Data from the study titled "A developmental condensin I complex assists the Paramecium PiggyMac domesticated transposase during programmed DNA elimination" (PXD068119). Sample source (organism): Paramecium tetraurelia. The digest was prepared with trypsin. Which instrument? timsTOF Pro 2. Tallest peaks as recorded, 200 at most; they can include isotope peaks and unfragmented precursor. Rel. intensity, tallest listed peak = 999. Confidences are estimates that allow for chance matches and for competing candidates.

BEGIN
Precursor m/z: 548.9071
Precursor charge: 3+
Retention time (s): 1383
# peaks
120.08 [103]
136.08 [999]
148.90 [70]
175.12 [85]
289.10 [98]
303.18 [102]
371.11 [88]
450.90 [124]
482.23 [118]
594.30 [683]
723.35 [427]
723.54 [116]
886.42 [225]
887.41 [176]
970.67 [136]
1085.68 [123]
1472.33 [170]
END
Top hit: AEC[+57.0215]QQAAYEYQQR
Confidence: 90%
Chemical formula: C68H101N21O25S
Monoisotopic mass: 1643.6998 Da
Backbone bonds with an ion: 5 of 12
Fragment annotation: 136.08 = imm. Y | 175.12 = y1 | 289.10 = internal-C[+57.0215]Q | 303.18 = y2 | 594.30 = y4 | 723.35 = y5 | 886.42 = y6